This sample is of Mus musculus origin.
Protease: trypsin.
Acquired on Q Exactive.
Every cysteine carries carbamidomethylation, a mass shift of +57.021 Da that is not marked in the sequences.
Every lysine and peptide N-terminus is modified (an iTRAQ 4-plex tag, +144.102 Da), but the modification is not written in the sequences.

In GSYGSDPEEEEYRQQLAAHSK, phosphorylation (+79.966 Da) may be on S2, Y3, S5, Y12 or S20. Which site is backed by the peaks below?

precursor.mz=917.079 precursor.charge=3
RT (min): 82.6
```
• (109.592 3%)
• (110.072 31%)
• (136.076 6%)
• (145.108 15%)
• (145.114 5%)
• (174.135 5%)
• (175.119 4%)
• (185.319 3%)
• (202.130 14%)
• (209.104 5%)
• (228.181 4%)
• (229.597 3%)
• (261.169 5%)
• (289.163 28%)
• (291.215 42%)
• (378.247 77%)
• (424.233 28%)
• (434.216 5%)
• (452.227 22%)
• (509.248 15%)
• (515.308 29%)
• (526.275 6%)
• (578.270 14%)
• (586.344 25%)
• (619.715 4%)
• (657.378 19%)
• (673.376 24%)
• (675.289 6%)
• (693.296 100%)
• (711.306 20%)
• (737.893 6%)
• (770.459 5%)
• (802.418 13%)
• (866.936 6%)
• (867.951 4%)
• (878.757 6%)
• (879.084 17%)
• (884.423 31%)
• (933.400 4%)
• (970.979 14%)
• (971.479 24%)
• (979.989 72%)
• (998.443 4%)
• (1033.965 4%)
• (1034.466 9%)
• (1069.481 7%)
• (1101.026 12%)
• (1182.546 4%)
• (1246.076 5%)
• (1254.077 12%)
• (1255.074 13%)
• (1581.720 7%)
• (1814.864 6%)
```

The evidence from b3+ at 452.227 and b4+ at 509.248 fits S5 and not Y3. S5, not S2, is consistent with b2+ at 289.163, b3+ at 452.227 and b4+ at 509.248. y10++ at 673.376, y12++ at 802.418 and y15++ at 979.989 will fit S5 but will not fit Y12. Answer: S5 (GSYGS[+79.9663]DPEEEEYRQQLAAHSK).

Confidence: almost certain
Fragment ions:
110.072,imm H
136.076,imm Y
145.108,cleaved tag
174.135,a1+
202.130,b1+
209.104,int. AH
261.169,a2+
289.163,b2+
291.215,y1+
378.247,y2+
424.233,a3+
434.216,b3-H2O+
452.227,b3+
509.248,b4+
515.308,y3+
578.270,b5-H3PO4+
586.344,y4+
657.378,y5+
673.376,y10++
693.296,b6-H3PO4+
737.893,y11++
770.459,y6+
802.418,y12++
866.936,y13++
884.423,parent-H3PO4+++
970.979,y15-H2O++
971.479,y15-NH3++
979.989,y15++